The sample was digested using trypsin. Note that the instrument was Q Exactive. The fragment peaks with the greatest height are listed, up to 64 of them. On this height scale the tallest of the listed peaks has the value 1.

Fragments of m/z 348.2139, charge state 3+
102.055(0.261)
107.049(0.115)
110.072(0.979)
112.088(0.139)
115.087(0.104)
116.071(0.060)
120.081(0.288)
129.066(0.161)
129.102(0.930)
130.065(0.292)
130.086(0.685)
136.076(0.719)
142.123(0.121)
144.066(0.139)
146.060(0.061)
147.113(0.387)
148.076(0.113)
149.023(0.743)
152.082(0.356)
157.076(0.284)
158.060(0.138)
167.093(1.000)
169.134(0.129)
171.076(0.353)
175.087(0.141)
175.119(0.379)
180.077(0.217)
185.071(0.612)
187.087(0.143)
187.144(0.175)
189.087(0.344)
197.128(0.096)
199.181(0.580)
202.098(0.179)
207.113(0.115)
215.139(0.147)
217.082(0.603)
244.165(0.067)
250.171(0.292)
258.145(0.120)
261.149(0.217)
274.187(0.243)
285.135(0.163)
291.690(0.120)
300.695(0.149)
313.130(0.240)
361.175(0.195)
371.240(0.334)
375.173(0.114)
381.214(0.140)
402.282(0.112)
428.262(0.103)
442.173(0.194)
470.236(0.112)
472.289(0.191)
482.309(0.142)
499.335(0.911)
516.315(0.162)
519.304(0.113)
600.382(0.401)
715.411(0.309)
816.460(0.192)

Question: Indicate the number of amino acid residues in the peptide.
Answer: It contains 9 residues.

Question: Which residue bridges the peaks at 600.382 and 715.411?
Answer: Observed 115.029, residue mass 115.027, matched to aspartate (D).

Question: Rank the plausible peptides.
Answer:
1) IITDTPVRK: secure

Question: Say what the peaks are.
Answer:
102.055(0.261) unknown
107.049(0.115) unknown
110.072(0.979) unknown
112.088(0.139) immonium R-NH3
115.087(0.104) unknown
116.071(0.060) unknown
120.081(0.288) unknown
129.066(0.161) unknown
129.102(0.930) y1-H2O
130.065(0.292) unknown
130.086(0.685) y1-NH3
136.076(0.719) unknown
142.123(0.121) unknown
144.066(0.139) unknown
146.060(0.061) unknown
147.113(0.387) y1
148.076(0.113) unknown
149.023(0.743) unknown
152.082(0.356) unknown
157.076(0.284) unknown
158.060(0.138) unknown
167.093(1.000) unknown
169.134(0.129) unknown
171.076(0.353) unknown
175.087(0.141) unknown
175.119(0.379) unknown
180.077(0.217) unknown
185.071(0.612) unknown
187.087(0.143) unknown
187.144(0.175) unknown
189.087(0.344) unknown
197.128(0.096) unknown
199.181(0.580) a2
202.098(0.179) unknown
207.113(0.115) unknown
215.139(0.147) unknown
217.082(0.603) unknown
244.165(0.067) unknown
250.171(0.292) y4++
258.145(0.120) unknown
261.149(0.217) unknown
274.187(0.243) unknown
285.135(0.163) unknown
291.690(0.120) y5-H2O++
300.695(0.149) y5++
313.130(0.240) unknown
361.175(0.195) unknown
371.240(0.334) unknown
375.173(0.114) unknown
381.214(0.140) unknown
402.282(0.112) y3
428.262(0.103) unknown
442.173(0.194) unknown
470.236(0.112) unknown
472.289(0.191) unknown
482.309(0.142) y4-NH3
499.335(0.911) y4
516.315(0.162) unknown
519.304(0.113) unknown
600.382(0.401) y5
715.411(0.309) y6
816.460(0.192) y7

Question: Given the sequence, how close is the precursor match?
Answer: The calculated value is m/z 348.2134, and the resulting error is +1.6 ppm.